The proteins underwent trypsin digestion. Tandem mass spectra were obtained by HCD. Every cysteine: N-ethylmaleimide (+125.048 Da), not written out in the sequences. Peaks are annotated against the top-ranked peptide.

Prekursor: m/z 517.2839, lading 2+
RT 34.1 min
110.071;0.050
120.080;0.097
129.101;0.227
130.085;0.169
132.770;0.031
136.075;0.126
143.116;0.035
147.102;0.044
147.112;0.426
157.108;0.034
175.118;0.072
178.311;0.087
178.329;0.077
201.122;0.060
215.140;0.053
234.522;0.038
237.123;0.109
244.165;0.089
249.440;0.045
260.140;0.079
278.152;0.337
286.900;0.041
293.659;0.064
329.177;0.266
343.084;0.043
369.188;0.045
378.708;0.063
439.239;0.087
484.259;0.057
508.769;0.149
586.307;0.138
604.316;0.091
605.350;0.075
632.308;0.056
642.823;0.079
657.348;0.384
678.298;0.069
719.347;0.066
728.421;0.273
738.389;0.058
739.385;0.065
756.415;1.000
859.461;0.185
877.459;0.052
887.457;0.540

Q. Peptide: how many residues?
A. Its length is 9 residues.

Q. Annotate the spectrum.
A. {"147.112": "y1", "278.152": "y2", "877.459": "y8", "439.239": "b4", "586.307": "b5", "293.659": "b5²⁺", "657.348": "b6", "329.177": "b6²⁺", "756.415": "b7", "378.708": "b7²⁺", "887.457": "b8", "129.101": "y1-H2O", "130.085": "y1-NH3", "260.140": "y2-H2O", "739.385": "b7-NH3", "728.421": "a7", "859.461": "a8", "508.769": "precursor-NH3²⁺", "120.080": "immonium F"}

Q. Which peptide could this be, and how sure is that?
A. RGPQFAVMK (confident)

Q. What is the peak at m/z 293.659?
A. The peak at m/z 293.659 is the ion b5²⁺, which here means the first 5 residues (RGPQF), charge 2+.

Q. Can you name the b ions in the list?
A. b4, b5, b6, b7 and b8.

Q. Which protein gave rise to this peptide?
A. histone acetyltransferase (Rt10032_c04g2047, A0A511KCD1, Rhodotorula toruloides), residues 490 to 498; number of other genes with the same peptide: 3.

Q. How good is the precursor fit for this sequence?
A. Theoretical m/z = 517.2842, thus error = -0.6 ppm.